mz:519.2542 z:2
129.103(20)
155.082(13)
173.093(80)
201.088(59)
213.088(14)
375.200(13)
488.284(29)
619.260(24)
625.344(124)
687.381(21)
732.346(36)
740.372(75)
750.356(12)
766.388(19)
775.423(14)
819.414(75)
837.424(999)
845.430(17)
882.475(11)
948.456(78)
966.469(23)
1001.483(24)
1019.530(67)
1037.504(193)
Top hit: AEPDHLREA
Assignment confidence: near certain, 99%
PTMs: none
Formula: C43H68N14O16
Calculated mass: 1036.4938 Da
Bonds covered: 8 of 8
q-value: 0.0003
Taxon: Homo sapiens
Measured neutral mass: 1036.494 Da
Residues whose order the peaks leave open: none
Fragment assignments: 173.09 is a2, 201.09 is b2, 213.09 is internal PD, 375.20 is y3, 488.28 is y4, 625.34 is y5, 740.37 is y6, 819.41 is b7, 837.42 is y7, 948.46 is b8, 966.47 is y8, 1037.50 is parent

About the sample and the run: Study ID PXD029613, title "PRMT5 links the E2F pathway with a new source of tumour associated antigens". Species of origin: Homo sapiens. The spectra come from peptides that were not subjected to protease digestion. Mass spectrometer used: Orbitrap Fusion Lumos.